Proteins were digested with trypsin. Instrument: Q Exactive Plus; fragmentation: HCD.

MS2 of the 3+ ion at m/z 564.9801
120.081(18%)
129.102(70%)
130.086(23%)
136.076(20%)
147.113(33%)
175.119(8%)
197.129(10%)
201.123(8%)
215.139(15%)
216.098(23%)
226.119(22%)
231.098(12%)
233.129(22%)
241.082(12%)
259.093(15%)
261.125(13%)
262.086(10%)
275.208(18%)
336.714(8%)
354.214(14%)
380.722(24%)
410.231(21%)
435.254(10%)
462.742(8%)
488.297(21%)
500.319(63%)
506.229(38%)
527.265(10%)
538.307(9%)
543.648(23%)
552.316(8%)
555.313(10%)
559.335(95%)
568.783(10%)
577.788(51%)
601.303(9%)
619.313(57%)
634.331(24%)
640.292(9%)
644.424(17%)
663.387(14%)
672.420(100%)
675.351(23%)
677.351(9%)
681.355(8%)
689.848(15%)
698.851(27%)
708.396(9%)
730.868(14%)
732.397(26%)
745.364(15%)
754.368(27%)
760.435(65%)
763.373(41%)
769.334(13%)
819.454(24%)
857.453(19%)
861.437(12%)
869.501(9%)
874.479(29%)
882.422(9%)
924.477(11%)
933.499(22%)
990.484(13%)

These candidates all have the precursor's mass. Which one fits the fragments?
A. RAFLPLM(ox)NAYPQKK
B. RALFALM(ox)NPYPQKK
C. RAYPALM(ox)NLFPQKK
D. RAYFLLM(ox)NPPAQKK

Chosen: B (RALFALM(ox)NPYPQKK). b and y ions that find a matching peak: 5 for A, 14 for B, 3 for C and 2 for D.

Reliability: very strong, 99%
Matched peaks: b6 at 672.42, b5 at 559.34, y1-H2O at 129.10, y6 at 760.44, y4 at 500.32, y1 at 147.11, y7 at 874.48, b7 at 819.45, y6^2 at 380.72, y1-NH3 at 130.09, p-CH4SO^3 at 543.65, b8 at 933.50, internal PQ at 226.12, b4 at 488.30, b7^2 at 410.23, Imm-Y at 136.08, y7-NH3 at 857.45, y2 at 275.21, Imm-F at 120.08, a6 at 644.42, y5 at 663.39, internal PQK at 354.21, internal LM(ox) at 261.13, internal M(ox)N at 262.09, b8-CH4SO at 869.50, b6^2 at 336.71